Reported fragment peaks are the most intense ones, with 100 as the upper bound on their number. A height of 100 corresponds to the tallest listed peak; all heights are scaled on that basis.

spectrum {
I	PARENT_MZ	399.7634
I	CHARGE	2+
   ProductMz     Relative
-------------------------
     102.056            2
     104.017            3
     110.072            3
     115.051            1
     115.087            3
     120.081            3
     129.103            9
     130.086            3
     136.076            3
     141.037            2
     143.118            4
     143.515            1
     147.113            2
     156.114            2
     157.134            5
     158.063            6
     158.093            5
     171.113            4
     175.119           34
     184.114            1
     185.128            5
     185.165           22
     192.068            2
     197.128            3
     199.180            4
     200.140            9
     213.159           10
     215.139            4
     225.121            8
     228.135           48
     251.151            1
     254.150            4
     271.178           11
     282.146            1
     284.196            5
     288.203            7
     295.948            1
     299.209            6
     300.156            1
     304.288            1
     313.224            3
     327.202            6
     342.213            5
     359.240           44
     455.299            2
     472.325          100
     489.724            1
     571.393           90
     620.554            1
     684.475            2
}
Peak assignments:
  472.325 y4
  571.393 y5
  228.135 b3
  359.240 y3
  175.119 y1
  185.165 internal IV-CO
  271.178 y2-NH3
  213.159 internal IV
  200.140 a3
  288.203 y2
  299.209 a4
  327.202 b4
  157.134 internal LA-CO
  185.128 internal LA
  284.196 internal VLA
  158.093 y1-NH3
  342.213 y3-NH3
  143.118 internal GI-CO
  171.113 internal GI
  455.299 y4-NH3
  684.475 y6
  115.051 b2
Peptide: GGIVLAIR (confident, 99%)
PTMs: none | Chemical formula: C36H67N11O9 | Monoisotopic mass: 797.5123 Da | Precursor error: -0.1 ppm | Bonds covered: 6 of 7 | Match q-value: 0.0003 | Observed mass: 797.512 Da | Residues whose order the peaks leave open: none

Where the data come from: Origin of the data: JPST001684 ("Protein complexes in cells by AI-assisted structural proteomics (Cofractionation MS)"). Source species: Bacillus subtilis subsp. subtilis str. 168. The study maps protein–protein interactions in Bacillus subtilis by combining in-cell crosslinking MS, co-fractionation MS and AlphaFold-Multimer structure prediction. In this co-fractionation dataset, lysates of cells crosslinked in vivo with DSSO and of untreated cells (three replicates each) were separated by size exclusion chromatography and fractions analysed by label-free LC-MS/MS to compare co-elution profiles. Recorded for this sample: strain: 168. The protein sample was treated with trypsin for digestion. The mass spectrometer used for acquisition was Q Exactive.